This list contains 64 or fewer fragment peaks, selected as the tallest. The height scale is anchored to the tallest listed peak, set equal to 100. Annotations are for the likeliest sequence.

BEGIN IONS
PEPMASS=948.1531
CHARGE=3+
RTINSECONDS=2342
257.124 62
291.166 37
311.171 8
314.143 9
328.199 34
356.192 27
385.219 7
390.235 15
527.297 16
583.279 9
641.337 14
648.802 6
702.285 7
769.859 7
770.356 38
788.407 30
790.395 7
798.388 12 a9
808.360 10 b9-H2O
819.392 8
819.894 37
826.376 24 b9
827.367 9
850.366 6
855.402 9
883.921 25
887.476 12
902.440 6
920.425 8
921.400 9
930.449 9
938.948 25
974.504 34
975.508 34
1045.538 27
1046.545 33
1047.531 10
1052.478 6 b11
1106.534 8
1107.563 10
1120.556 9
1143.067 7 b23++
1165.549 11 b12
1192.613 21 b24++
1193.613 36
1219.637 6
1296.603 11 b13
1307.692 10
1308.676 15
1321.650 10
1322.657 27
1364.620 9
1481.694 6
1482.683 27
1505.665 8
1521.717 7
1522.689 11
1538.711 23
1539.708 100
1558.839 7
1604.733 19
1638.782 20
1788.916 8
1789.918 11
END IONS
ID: FGGYTSGGVPELMVIDAPVSHAVVTEIP - tentative, 60%
Precursor neutral mass: 2841.437 Da

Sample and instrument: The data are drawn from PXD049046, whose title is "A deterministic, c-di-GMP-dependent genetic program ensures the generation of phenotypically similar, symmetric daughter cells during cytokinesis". Sample species: Myxococcus xanthus. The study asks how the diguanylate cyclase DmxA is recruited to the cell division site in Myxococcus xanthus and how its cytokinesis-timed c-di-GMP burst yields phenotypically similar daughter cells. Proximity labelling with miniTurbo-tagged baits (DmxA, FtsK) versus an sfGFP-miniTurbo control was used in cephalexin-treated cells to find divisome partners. Sample details: material: cells; treatment: biotin 100 µM and cephalexin 35 µg/ml; time: 4 h; medium: 1% CTT liquid medium; extract: streptavidin enrichment of biotinylated proteins, on-bead tryptic digest. The peptides result from digestion with trypsin. Spectra from Orbitrap Exploris 480, fragmentation method HCD.